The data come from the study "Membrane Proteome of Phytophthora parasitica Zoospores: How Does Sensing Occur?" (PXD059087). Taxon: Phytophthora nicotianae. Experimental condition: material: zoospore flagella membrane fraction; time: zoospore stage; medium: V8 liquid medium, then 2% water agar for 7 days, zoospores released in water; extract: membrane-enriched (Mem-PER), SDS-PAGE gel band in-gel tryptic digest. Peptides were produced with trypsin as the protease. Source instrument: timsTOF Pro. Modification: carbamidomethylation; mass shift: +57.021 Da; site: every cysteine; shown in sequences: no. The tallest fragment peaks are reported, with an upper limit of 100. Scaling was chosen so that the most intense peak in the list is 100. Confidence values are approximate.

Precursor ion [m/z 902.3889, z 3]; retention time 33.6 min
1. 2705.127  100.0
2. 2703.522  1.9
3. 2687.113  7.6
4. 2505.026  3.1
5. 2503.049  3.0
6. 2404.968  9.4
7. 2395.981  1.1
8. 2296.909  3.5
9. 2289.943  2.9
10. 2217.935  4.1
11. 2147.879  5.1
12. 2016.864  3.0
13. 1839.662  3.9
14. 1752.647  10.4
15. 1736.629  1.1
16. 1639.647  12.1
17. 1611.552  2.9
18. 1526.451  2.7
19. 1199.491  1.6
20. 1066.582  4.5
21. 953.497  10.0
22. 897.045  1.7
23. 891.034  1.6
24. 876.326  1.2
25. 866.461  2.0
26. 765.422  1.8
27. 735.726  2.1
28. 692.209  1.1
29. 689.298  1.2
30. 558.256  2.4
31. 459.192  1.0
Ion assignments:
* 765.422 = y6
* 866.461 = y7 +T
* 953.497 = y8 +S
* 1066.582 = y9 +L
* 2147.879 = y18
* 2289.943 = y20 +AA
* 2404.968 = y21 +D
* 558.256 = b6
* 1752.647 = b16
* 1839.662 = b17 +S
* 2296.909 = b21
* 2395.981 = b22 +V
* 2705.127 = precursor
Putative peptide: SNVDAAM[+15.9949]CSDNYSGLLSTDQIVYK, carrying a calcium ion in place of two protons (+37.947 Da) at an undetermined site, probability 0.40